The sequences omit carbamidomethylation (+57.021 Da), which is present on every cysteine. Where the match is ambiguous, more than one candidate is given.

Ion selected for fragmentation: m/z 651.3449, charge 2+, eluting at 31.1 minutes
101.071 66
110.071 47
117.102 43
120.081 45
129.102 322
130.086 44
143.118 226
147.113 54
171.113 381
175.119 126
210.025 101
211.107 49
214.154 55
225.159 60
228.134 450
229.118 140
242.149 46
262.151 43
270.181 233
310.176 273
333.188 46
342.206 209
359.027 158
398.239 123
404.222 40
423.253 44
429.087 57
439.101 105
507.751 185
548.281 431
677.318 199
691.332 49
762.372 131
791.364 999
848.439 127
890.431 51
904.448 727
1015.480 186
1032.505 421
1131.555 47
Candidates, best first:
  GLVQINEGSAASR, high, 99%
Precursor error: +1.3 ppm
Taxon: Frankia alni
Matched peaks: 101.071 -> imm(Q); 143.118 -> a2; 171.113 -> b2; 175.119 -> y1; 214.154 -> internal QI-CO; 228.134 -> internal VQ; 242.149 -> internal QI; 262.151 -> y2; 270.181 -> b3; 333.188 -> y3; 398.239 -> b4; 404.222 -> y4; 507.751 -> y10-H2O^2+; 548.281 -> y6; 677.318 -> y7; 791.364 -> y8; 904.448 -> y9; 1015.480 -> y10-NH3; 1032.505 -> y10

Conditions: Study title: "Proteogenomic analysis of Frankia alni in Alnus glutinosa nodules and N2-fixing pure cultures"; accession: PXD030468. The sample originates from Frankia alni. Digestion: trypsin. Data acquired on Q Exactive HF.